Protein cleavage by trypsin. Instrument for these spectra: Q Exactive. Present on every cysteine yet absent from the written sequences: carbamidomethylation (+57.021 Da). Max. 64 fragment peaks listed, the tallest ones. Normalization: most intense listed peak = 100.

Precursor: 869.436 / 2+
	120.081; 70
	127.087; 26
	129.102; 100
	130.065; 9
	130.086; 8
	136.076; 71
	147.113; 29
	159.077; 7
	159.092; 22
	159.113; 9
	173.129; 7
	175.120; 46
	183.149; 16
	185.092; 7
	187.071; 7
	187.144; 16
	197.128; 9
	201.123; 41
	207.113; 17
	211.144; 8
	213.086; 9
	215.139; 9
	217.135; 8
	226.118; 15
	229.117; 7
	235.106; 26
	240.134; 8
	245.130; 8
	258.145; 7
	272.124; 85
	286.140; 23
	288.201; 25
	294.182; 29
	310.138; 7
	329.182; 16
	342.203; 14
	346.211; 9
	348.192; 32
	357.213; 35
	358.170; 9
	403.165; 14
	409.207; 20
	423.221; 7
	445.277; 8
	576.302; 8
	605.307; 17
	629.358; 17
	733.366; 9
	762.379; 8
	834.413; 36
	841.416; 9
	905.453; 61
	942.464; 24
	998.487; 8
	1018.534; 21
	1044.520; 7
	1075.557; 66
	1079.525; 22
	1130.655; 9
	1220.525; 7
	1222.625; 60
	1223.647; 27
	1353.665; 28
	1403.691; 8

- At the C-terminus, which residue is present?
  Lysine, symbol K.

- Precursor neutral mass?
  The neutral mass is 1736.857 Da, from (m/z − 1.00728) × 2.

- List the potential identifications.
  VGDIMFGLATQCVQAK
Certainty: very high

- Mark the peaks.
  147.113: y(1)+; 346.211: y(3)+; 445.277: y(4)+; 605.307: y(5)+; 733.366: y(6)+; 834.413: y(7)+; 905.453: y(8)+; 1018.534: y(9)+; 1075.557: y(10)+; 1222.625: y(11)+; 1353.665: y(12)+; 272.124: b(3)+; 130.086: y(1)-NH3+; 201.123: y(2)-NH3+; 329.182: y(3)-NH3+; 129.102: a(2)+; 217.135: internal-IM-CO; 229.117: internal-DI; 245.130: internal-IM; 286.140: internal-GDI; 120.081: F immonium